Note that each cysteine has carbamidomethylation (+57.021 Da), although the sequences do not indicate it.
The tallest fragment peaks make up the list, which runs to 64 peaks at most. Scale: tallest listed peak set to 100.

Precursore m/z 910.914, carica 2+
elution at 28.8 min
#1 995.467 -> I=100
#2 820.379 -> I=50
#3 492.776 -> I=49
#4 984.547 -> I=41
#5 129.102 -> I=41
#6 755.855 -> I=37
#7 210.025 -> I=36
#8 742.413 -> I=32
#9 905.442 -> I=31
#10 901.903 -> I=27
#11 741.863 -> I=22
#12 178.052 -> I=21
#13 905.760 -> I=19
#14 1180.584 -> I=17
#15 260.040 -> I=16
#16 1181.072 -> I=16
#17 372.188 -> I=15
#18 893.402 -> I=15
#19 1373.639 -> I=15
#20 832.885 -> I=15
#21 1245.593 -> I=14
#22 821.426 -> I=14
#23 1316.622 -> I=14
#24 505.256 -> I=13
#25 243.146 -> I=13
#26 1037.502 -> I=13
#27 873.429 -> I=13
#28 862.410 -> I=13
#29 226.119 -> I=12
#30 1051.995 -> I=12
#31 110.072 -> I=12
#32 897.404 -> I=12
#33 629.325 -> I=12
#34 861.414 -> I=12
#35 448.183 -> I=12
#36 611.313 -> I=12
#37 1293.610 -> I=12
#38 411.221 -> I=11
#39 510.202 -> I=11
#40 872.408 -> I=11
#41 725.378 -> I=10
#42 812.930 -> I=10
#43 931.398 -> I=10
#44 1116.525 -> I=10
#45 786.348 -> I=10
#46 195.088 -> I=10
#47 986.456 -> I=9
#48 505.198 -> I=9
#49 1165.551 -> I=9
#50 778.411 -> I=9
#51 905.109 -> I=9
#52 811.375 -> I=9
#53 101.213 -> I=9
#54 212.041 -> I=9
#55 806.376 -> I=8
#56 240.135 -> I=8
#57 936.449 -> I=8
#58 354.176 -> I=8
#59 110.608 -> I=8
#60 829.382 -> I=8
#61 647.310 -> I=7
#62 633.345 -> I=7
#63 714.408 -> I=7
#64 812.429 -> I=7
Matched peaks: 110.072 [immonium H]; 129.102 [a2]; 448.183 [y3]; 505.198 [y4]; 755.855 [b14++]; 811.375 [b15-H2O++]; 820.379 [b15++]; 832.885 [y14++]; 901.903 [p-H2O++]; 931.398 [b8]; 1316.622 [b12]; 1373.639 [b13]
Suggested sequence: GVEQDRMDKSAVGHEY
Probability: 90%
Mods: none | Share of listed intensity explained: 24% | Bond coverage: 6 of 15 | Species: Homo sapiens | Observed mass: 1819.813 Da | Order not shown by the fragments: G1-V2, E3-D8, K9-V12
Likely co-fragmented peptide: NKEKEIPVEGGQEQQTDSTKGRCL [z=3] - 243.146 [b2]; 372.188 [b3]; 505.256 [y4]; 629.325 [b5]; 633.345 [y5]; 742.413 [b6]; 821.426 [y7]; 936.449 [y8]; 1037.502 [y9]

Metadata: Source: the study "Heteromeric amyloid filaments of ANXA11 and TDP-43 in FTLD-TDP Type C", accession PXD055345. The material is from Homo sapiens. Sample conditions: material: prefrontal cortex, sarkosyl-insoluble filament extract; clinical group: FTLD-TDP type C; extract: sarkosyl-insoluble, chymotrypsin digest; fraction: 1. Proteolysis was carried out with chymotrypsin. Which instrument and fragmentation? Q Exactive Plus and HCD.